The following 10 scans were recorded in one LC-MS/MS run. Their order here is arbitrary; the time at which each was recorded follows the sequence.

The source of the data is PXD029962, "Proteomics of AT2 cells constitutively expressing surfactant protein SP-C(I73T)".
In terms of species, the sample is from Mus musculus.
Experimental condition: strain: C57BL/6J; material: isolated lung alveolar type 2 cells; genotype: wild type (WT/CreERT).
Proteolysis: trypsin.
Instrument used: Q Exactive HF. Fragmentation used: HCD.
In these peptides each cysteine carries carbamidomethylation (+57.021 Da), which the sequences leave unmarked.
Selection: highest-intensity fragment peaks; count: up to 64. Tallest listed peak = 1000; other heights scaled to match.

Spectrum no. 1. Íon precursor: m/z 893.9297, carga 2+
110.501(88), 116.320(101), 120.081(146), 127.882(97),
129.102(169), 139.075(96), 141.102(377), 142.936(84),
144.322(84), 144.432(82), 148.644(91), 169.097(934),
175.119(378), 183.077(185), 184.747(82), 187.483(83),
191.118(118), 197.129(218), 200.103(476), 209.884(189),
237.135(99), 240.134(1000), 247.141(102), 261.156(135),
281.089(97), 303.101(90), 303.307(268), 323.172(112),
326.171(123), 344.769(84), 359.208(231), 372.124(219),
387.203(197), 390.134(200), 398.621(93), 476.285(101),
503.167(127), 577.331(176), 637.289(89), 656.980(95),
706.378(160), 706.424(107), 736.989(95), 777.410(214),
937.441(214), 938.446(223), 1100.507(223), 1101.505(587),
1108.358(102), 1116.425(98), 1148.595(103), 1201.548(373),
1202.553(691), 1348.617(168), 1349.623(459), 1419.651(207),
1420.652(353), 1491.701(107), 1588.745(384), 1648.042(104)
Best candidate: AQPAAFTYCAETSTLR [high]
Peak identities: 120.08 -> imm F | 175.12 -> y1 | 183.08 -> b2-NH3 | 200.10 -> b2 | 240.13 -> internal-PAA | 387.20 -> internal-PAAF | 476.29 -> y4 | 577.33 -> y5 | 706.38 -> y6 | 777.41 -> y7 | 937.44 -> y8 | 938.45 -> y8 iso1 | 1100.51 -> y9 | 1201.55 -> y10 | 1348.62 -> y11 | 1419.65 -> y12 | 1420.65 -> y12 iso1
Recorded at 74.3 min

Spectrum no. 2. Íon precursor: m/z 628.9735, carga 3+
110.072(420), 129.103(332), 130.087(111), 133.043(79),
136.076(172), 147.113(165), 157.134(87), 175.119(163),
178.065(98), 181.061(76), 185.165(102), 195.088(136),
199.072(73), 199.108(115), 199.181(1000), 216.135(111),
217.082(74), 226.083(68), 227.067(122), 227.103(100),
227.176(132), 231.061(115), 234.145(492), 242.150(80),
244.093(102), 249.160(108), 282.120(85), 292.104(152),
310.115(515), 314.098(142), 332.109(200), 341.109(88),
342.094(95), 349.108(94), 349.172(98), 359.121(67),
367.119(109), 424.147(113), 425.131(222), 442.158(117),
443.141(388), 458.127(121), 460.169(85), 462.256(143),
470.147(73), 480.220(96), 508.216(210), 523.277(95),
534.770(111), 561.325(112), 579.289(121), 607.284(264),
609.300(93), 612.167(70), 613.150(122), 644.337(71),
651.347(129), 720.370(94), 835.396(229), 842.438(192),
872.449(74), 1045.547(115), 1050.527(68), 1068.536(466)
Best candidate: LIQDDTMPESGHVLDSK [high]
Peak identities: 110.07 -> imm H | 129.10 -> y1-H2O | 130.09 -> y1-NH3 | 147.11 -> y1 | 199.18 -> a2 | 216.14 -> y2-H2O | 227.18 -> b2 | 234.15 -> y2 | 282.12 -> internal-SGH | 314.10 -> internal-DDT-H2O | 332.11 -> internal-DDT | 349.17 -> y3 | 359.12 -> internal-QDD | 460.17 -> internal-QDDT | 462.26 -> y4 | 508.22 -> internal-PESGH | 534.77 -> y10++ | 561.33 -> y5 | 607.28 -> internal-PESGHV | 842.44 -> y8 | 1050.53 -> y10-H2O | 1068.54 -> y10
Recorded at 57.4 min

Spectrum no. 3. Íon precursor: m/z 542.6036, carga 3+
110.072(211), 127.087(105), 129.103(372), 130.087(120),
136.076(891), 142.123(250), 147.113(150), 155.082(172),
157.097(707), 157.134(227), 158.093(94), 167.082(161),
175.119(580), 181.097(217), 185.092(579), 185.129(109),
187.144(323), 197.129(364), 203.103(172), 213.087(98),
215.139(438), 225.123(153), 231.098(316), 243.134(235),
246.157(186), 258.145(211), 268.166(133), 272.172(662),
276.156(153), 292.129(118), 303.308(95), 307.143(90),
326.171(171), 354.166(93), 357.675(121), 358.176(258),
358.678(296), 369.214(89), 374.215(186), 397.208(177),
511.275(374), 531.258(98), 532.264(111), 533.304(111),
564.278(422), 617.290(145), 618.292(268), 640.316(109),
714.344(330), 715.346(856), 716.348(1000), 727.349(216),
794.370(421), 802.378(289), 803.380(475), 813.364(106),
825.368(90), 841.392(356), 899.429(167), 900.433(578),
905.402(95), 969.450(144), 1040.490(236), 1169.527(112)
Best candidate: ITELEAQNSEHQAR [high]
Peak identities: 110.07 -> imm H | 158.09 -> y1-NH3 | 175.12 -> y1 | 187.14 -> a2 | 197.13 -> b2-H2O | 215.14 -> b2 | 246.16 -> y2 | 326.17 -> b3-H2O | 374.22 -> y3 | 511.28 -> y4 | 640.32 -> y5 | 727.35 -> y6 | 841.39 -> y7 | 969.45 -> y8 | 1040.49 -> y9 | 1169.53 -> y10
Recorded at 18.4 min

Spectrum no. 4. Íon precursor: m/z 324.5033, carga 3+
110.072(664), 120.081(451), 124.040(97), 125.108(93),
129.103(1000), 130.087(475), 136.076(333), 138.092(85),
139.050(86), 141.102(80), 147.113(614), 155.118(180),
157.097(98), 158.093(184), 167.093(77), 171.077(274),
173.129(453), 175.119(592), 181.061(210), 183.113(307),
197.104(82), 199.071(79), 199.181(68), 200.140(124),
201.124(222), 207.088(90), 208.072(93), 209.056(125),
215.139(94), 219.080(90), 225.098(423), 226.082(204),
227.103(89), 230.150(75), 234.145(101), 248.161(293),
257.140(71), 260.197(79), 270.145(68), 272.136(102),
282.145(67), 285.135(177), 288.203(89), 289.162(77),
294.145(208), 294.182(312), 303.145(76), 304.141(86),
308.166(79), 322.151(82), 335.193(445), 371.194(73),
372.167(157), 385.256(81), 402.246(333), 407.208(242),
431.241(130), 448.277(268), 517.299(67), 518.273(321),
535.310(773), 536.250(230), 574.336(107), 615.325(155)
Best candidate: ENLPSHFK [high]
Peak identities: 110.07 -> imm H | 120.08 -> imm F | 129.10 -> y1-H2O | 130.09 -> y1-NH3 | 147.11 -> y1 | 226.08 -> b2-H2O | 294.18 -> y2 | 304.14 -> internal-PSH-H2O | 308.17 -> y5++ | 322.15 -> internal-PSH | 372.17 -> internal-SHF | 431.24 -> y3 | 518.27 -> y4 | 615.33 -> y5
Recorded at 24.2 min

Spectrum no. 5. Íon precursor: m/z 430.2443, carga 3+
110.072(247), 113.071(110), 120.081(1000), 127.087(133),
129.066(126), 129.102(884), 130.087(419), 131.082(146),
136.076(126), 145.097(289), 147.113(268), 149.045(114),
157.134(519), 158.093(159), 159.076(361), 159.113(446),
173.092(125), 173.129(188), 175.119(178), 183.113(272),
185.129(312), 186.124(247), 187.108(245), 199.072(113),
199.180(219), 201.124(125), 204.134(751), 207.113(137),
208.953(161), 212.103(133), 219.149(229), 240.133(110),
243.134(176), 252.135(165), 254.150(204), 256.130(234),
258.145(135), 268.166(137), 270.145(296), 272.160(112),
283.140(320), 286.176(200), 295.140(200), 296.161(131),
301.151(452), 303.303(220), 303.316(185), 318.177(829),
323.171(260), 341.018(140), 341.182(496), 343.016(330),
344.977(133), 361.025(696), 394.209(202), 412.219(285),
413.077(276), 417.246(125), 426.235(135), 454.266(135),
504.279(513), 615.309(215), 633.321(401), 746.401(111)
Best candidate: ASVTALIESVNGK [high]
Peak identities: 129.10 -> y1-H2O | 130.09 -> y1-NH3 | 131.08 -> a2 | 147.11 -> y1 | 159.08 -> b2 | 186.12 -> y2-H2O | 187.11 -> y2-NH3 | 204.13 -> y2 | 240.13 -> b3-H2O | 254.15 -> internal-VTA-H2O | 258.15 -> b3 | 268.17 -> internal-TAL-H2O | 272.16 -> internal-VTA | 286.18 -> internal-TAL | 301.15 -> y3-NH3 | 318.18 -> y3 | 341.18 -> b4-H2O | 412.22 -> b5-H2O | 417.25 -> y4 | 504.28 -> y5 | 615.31 -> y6-H2O | 633.32 -> y6 | 746.40 -> y7
Recorded at 99.3 min

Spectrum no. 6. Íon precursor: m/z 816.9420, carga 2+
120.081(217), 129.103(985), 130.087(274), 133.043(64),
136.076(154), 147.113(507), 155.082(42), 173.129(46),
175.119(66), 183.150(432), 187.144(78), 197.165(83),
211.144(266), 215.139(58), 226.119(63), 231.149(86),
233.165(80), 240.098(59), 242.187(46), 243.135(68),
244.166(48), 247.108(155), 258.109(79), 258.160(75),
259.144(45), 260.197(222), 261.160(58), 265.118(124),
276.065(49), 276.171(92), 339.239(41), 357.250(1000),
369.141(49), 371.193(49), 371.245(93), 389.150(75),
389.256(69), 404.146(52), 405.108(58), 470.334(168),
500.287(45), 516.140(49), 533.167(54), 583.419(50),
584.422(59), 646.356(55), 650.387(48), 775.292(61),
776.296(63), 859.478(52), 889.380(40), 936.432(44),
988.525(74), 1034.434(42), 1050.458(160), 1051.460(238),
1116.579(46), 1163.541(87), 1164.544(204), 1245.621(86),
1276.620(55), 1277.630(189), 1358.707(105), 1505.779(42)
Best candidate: KFLEQECDILPLK [high]
Peak identities: 120.08 -> imm F | 129.10 -> y1-H2O | 130.09 -> y1-NH3 | 133.04 -> imm C(cam) | 147.11 -> y1 | 242.19 -> y2-H2O | 258.16 -> b2-H2O | 259.14 -> b2-NH3 | 260.20 -> y2 | 276.17 -> b2 | 339.24 -> y3-H2O | 357.25 -> y3 | 371.19 -> internal-LEQ | 371.25 -> b3-H2O | 389.15 -> internal-CDI | 389.26 -> b3 | 405.11 -> internal-ECD | 470.33 -> y4 | 500.29 -> b4-H2O | 533.17 -> internal-QECD | 583.42 -> y5 | 646.36 -> b5 | 1050.46 -> b8 | 1163.54 -> b9 | 1276.62 -> b10
Recorded at 98.2 min

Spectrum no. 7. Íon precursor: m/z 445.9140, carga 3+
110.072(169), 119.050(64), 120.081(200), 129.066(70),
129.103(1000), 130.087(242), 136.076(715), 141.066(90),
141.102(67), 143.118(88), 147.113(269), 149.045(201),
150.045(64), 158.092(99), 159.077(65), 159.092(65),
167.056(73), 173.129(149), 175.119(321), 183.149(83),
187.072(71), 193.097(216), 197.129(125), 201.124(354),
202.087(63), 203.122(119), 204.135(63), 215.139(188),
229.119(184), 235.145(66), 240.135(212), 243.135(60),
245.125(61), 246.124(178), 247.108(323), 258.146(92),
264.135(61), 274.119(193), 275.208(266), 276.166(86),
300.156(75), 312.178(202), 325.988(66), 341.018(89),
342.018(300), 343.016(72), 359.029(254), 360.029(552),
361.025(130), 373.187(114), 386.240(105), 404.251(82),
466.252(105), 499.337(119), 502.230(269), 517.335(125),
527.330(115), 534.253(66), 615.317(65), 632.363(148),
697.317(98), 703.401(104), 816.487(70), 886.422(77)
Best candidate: QYVELADLEKK [fairly high]
Peak identities: 129.10 -> y1-H2O | 130.09 -> y1-NH3 | 136.08 -> imm Y | 147.11 -> y1 | 264.14 -> a2 | 274.12 -> b2-H2O | 275.21 -> y2 | 300.16 -> internal-LAD | 373.19 -> b3-H2O | 386.24 -> y3-H2O | 404.25 -> y3 | 502.23 -> b4-H2O | 517.34 -> y4 | 615.32 -> b5-H2O | 632.36 -> y5 | 703.40 -> y6 | 816.49 -> y7
Recorded at 65.2 min

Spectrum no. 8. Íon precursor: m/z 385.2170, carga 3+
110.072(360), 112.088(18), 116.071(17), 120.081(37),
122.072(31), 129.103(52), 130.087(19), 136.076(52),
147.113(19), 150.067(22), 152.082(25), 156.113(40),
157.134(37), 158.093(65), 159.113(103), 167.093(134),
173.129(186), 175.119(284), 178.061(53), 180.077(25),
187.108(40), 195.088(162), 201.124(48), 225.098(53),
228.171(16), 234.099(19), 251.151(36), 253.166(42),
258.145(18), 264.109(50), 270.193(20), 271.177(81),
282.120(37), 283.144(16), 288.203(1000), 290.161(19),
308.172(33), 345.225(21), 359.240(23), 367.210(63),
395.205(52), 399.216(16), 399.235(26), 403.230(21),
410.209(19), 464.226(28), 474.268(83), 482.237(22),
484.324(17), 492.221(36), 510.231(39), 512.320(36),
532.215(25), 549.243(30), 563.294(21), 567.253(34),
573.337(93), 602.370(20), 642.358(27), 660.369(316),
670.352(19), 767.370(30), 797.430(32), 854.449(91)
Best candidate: VSLGHSVADLR [high]
Peak identities: 110.07 -> imm H | 112.09 -> imm R-NH3 | 158.09 -> y1-NH3 | 159.11 -> a2 | 167.09 -> internal-GH-CO | 173.13 -> internal-SL-CO | 175.12 -> y1 | 187.11 -> b2 | 195.09 -> internal-GH | 201.12 -> internal-SL | 225.10 -> internal-HS | 258.15 -> internal-SLG | 264.11 -> internal-GHS-H2O | 270.19 -> y2-H2O | 271.18 -> y2-NH3 | 282.12 -> internal-GHS | 288.20 -> y2 | 308.17 -> internal-LGH | 395.21 -> internal-SLGH | 399.22 -> y7++ | 403.23 -> y3 | 474.27 -> y4 | 563.29 -> b6-H2O | 573.34 -> y5 | 642.36 -> y6-H2O | 660.37 -> y6 | 797.43 -> y7 | 854.45 -> y8
Recorded at 49.7 min

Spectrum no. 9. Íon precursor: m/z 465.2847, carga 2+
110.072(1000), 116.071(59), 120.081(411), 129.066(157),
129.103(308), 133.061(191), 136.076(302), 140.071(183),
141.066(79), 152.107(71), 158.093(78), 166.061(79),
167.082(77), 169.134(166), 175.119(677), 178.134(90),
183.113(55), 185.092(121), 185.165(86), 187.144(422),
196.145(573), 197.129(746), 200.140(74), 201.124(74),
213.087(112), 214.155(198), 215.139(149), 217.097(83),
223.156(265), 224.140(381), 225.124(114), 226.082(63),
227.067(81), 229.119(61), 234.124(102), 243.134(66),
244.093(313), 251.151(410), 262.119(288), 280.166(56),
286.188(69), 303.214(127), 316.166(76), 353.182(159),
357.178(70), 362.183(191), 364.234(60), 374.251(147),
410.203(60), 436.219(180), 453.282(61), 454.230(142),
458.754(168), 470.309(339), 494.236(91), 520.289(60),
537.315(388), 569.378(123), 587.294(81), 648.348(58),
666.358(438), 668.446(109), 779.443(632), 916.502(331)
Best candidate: FNVVPVVR [high]
Peak identities: 120.08 -> imm F | 158.09 -> y1-NH3 | 175.12 -> y1 | 234.12 -> a2 | 262.12 -> b2 | 453.28 -> y4-NH3 | 470.31 -> y4 | 569.38 -> y5 | 668.45 -> y6
Recorded at 75.9 min

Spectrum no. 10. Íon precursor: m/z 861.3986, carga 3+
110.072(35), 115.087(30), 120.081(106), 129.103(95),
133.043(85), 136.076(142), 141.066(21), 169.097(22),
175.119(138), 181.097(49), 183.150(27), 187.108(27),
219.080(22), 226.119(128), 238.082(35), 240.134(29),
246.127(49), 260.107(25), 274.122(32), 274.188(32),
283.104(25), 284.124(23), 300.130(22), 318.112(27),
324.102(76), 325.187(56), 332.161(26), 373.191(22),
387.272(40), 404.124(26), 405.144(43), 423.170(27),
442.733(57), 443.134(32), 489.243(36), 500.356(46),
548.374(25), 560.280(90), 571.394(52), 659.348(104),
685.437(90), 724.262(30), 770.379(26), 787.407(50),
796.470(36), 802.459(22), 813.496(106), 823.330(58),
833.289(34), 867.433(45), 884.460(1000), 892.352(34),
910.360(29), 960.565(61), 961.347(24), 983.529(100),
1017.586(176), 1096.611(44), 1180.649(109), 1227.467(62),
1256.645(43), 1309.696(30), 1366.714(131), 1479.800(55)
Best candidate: YCVGDEVSMADVCLVPQVANAER [high]
Peak identities: 133.04 -> imm C(cam) | 136.08 -> imm Y | 169.10 -> internal-VS-H2O | 175.12 -> y1 | 187.11 -> internal-VS | 219.08 -> internal-SM | 226.12 -> internal-PQ | 246.13 -> internal-CL-CO | 260.11 -> internal-CV | 274.12 -> internal-CL | 318.11 -> internal-MAD | 324.10 -> b2 | 325.19 -> internal-VPQ | 373.19 -> internal-VCL | 405.14 -> internal-SMAD | 423.17 -> b3 | 442.73 -> y8++ | 489.24 -> y4 | 560.28 -> y5 | 659.35 -> y6 | 724.26 -> b6 | 770.38 -> y7-NH3 | 787.41 -> y7 | 823.33 -> b7 | 867.43 -> y8-NH3 | 884.46 -> y8 | 892.35 -> b8-H2O | 910.36 -> b8 | 983.53 -> y9 | 1096.61 -> y10 | 1227.47 -> b11 | 1256.65 -> y11
Recorded at 106.5 min